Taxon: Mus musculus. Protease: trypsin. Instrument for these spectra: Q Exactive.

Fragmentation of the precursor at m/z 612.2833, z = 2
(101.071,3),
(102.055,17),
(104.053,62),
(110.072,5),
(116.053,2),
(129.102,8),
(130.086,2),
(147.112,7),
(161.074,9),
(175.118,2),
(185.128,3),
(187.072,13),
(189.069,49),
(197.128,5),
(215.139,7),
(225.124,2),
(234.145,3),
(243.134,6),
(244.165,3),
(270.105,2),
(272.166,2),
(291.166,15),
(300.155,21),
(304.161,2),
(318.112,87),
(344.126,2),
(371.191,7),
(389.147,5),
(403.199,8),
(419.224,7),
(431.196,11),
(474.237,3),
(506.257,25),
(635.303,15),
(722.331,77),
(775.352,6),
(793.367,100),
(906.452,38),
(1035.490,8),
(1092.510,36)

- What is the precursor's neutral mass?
  It is 1222.552 Da, since (m/z − 1.00728) × 2 gives that value.

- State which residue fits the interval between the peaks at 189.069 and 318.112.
  The gap amounts to 129.043; the matching residue is glutamate (E) at residue mass 129.043.

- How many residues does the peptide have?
  The peptide is 12 residues long.

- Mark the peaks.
  Q immonium = 101.07, E immonium = 102.06, M immonium = 104.05, y1-18 = 129.10, y1-17 = 130.09, y1 = 147.11, a2 = 161.07, internal LA = 185.13, internal GE = 187.07, b2 = 189.07, internal EL-28 = 215.14, internal EL-18 = 225.12, y2 = 234.15, internal EL = 243.13, y3 = 291.17, internal GEL = 300.16, b3 = 318.11, internal GELA = 371.19, a4 = 403.20, y4 = 419.22, b4 = 431.20, y5 = 506.26, y6 = 635.30, y7 = 722.33, y8-18 = 775.35, y8 = 793.37, y9 = 906.45, y10 = 1035.49, y11 = 1092.51

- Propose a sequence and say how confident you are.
  1. MGELASESQGSK - 99%

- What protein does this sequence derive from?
  BAR/IMD domain-containing adapter protein 2 (Baiap2, Q8BKX1), residues 59 to 70.

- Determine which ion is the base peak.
  Peak m/z 793.367 -> y8: the last 8 residues (ASESQGSK), charge 1+.

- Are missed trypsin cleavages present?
  No missed cleavages.

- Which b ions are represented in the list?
  b2, b3 and b4.